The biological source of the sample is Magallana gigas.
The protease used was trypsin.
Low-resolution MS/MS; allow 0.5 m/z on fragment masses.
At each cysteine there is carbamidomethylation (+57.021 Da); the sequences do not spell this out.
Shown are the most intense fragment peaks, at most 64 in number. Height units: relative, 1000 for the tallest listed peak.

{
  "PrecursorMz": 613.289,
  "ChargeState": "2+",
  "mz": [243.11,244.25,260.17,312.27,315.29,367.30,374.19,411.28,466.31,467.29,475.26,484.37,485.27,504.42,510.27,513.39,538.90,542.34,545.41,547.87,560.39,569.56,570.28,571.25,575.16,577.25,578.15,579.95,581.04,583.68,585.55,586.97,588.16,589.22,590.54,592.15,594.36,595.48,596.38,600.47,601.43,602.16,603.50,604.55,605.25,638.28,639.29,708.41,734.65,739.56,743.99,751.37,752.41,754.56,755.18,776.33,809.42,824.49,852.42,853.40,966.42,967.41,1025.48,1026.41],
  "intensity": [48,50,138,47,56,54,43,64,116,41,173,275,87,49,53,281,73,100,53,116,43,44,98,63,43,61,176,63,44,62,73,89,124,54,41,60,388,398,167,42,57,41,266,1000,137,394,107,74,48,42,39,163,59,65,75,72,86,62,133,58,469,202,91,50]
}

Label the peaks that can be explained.
y2 +PK 244.25
y3 +A 315.29
y5 +YC 638.28
y7 +TL 852.42
y8 +N 966.42
y9(2+) +Q 547.87
b2 +MQ 260.17
b3 +N 374.19
b5 +TL 588.16
b2-17 243.11
b5-18 570.28
y4 or b4 475.26
y6 or b6 751.37
p-18(2+) 604.55
p-17(2+) 605.25
b5 13C 589.22
y5 13C 639.29
y7 13C 853.40
y8 13C 967.41

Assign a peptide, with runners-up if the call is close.
MQNTLYCAPK 0.99

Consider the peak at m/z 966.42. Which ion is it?
For m/z 966.42, the assignment is y8: the last 8 residues (NTLYCAPK), charge 1+.

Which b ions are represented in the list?
b2, b3 and b5.

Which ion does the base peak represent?
m/z 604.55 is identified as p-18(2+), representing the whole peptide after loss of water.